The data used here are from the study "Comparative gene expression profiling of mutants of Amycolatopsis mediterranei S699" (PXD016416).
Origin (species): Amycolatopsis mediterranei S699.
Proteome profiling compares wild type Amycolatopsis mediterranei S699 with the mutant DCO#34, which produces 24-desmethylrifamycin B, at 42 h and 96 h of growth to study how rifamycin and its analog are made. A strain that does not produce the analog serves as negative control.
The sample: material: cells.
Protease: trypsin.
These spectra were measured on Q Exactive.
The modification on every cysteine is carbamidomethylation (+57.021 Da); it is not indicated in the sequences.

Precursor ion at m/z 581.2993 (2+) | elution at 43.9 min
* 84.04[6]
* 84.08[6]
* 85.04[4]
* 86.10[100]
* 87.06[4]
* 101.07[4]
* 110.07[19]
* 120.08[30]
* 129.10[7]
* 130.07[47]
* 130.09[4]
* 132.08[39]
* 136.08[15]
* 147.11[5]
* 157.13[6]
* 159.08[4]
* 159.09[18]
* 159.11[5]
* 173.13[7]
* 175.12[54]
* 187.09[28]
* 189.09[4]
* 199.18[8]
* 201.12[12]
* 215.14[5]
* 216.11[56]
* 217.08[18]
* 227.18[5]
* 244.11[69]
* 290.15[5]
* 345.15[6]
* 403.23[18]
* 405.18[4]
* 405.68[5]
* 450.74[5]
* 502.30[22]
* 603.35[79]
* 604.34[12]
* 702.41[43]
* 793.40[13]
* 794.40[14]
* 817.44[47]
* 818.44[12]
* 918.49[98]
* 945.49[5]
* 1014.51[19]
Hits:
* GWTDVTVLDR (prob. 0.99)
Formula: C51H80N14O17
Monoisotopic mass: 1160.5826 Da
Error: +1.3 ppm
Explained intensity: 66%
Backbone bonds with an ion: 8 of 9
Measured neutral mass: 1160.584 Da
Order taken from the database: G1-W2
Ion assignments: {"imm L/I": 86.10, "y8": 918.49, "y5": 603.35, "b2": 244.11, "a2": 216.11, "y1": 175.12, "y7": 817.44, "y6": 702.41, "y4": 502.30, "internal TD": 217.08, "imm W": 159.09, "y3": 403.23, "internal VT": 201.12, "internal VT-28": 173.13, "b3": 345.15, "y2": 290.15, "internal TD-28": 189.09}